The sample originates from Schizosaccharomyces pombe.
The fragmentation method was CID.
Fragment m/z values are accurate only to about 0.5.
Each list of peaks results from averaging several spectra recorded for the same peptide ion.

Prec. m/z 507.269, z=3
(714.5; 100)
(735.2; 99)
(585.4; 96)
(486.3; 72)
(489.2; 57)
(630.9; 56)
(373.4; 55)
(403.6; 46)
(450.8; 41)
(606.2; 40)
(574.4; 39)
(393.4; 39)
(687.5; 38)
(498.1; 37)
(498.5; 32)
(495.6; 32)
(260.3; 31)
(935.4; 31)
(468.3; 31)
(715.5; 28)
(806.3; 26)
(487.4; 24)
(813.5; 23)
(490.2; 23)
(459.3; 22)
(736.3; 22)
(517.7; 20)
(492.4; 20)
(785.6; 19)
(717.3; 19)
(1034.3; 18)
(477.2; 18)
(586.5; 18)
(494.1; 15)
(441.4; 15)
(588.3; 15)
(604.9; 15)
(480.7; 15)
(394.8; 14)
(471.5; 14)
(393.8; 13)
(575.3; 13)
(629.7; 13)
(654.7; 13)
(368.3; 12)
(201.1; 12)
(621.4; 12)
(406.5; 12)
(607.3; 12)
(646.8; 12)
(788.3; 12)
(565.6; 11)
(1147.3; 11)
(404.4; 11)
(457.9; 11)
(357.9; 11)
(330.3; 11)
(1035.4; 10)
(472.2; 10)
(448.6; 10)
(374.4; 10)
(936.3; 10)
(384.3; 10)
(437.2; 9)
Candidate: DM(ox)TLEEAEVLILK
Estimated confidence: very high, 99%
Modified residues: oxidation on M2
Molecular formula: C66H114N14O24S
Share of listed intensity explained: 68%
Bond coverage: 9 of 12
Taxon: Schizosaccharomyces pombe
Fragment matches: 260.3 = y2, 357.9 = y6(2+), 368.3 = b6(2+), 373.4 = y3, 374.4 = y3 iso1, 393.4 = y7(2+), 394.8 = b7-18(2+), 403.6 = b7(2+), 457.9 = y8(2+), 459.3 = b8-18(2+) or b4-18, 468.3 = b8(2+) or y4-18, 477.2 = b4, 486.3 = y4, 487.4 = y4 iso1, 517.7 = b9(2+), 574.4 = b10(2+), 585.4 = y5, 586.5 = y5 iso1, 588.3 = b5-18, 606.2 = b5, 607.3 = b5 iso1, 630.9 = b11(2+), 687.5 = b12(2+), 714.5 = y6, 715.5 = y6 iso1, 717.3 = b6-18, 735.2 = b6, 736.3 = b6 iso1, 785.6 = y7, 788.3 = b7-18, 806.3 = b7, 935.4 = b8, 936.3 = b8 iso1, 1034.3 = b9, 1035.4 = b9 iso1